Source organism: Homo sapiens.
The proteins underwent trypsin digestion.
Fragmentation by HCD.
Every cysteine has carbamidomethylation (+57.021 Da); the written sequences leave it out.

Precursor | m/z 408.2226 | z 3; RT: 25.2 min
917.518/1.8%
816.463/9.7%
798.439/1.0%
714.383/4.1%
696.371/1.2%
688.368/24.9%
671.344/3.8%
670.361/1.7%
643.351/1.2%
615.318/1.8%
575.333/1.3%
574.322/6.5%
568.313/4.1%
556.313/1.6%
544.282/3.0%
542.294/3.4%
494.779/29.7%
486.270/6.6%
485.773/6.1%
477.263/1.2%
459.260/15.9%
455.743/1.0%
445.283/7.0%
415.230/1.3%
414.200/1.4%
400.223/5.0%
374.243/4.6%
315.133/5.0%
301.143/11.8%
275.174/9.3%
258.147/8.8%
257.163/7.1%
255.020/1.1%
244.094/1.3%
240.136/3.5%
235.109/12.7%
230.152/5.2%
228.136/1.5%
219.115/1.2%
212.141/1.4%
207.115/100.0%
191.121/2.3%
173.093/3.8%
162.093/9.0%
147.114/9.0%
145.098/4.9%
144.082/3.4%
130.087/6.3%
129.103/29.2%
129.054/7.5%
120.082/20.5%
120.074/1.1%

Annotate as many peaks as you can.
y1: 147.114
y2: 275.174
y3: 374.243
y4: 445.283
y5: 574.322
y6: 688.368
y7: 816.463
y8: 917.518
y8^2: 459.260
y9^2: 494.779
y10^2: 568.313
b2: 235.109
y1-18: 129.103
y1-17: 130.087
y2-18: 257.163
y2-17: 258.147
y5-18: 556.313
y6-18: 670.361
y6-17: 671.344
y7-17^2: 400.223
y9-18^2: 485.773
y9-17^2: 486.270
a2: 207.115
internal AT-28: 145.098
internal AT: 173.093
internal FA-28: 191.121
internal TK-18: 212.141
internal FA: 219.115
internal VQ: 228.136
internal TK: 230.152
internal NE: 244.094
internal NEA: 315.133
internal NEAV: 414.200
internal ATKN: 415.230
imm(F): 120.082

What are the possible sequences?
SFATKNEAVQK (99%)

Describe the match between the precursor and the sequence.
m/z (calc) = 408.2191; error = +8.7 ppm.